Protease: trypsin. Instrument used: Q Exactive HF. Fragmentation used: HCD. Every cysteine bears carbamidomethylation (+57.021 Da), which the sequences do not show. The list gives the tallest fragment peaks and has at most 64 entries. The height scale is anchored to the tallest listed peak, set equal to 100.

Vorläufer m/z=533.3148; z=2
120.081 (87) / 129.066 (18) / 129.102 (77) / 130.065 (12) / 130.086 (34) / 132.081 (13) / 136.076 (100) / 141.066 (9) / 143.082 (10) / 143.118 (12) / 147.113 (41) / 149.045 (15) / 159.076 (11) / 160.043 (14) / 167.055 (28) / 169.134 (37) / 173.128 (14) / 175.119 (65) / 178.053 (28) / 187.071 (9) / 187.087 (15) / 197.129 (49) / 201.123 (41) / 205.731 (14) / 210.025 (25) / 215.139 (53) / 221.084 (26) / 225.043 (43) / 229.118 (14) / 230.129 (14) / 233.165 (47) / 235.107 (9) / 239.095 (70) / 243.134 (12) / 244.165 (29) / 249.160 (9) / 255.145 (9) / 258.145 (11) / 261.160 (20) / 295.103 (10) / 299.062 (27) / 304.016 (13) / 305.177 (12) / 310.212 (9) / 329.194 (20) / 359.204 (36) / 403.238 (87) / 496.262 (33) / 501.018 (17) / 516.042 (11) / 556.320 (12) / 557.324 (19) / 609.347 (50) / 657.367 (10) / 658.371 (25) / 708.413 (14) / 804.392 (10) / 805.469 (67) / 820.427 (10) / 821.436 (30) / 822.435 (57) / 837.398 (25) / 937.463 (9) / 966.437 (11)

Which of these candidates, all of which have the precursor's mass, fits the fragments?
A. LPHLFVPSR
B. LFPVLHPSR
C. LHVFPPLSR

Option B. How many b and y ions does each candidate match? 2 for A, 9 for B and 1 for C.

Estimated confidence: 99%
Ions assigned: 175.119 is y1, 359.204 is y3, 496.262 is y4, 609.347 is y5, 305.177 is y5++, 708.413 is y6, 805.469 is y7, 403.238 is y7++, 261.160 is b2, 233.165 is a2, 310.212 is int(PVL), 120.081 is F immonium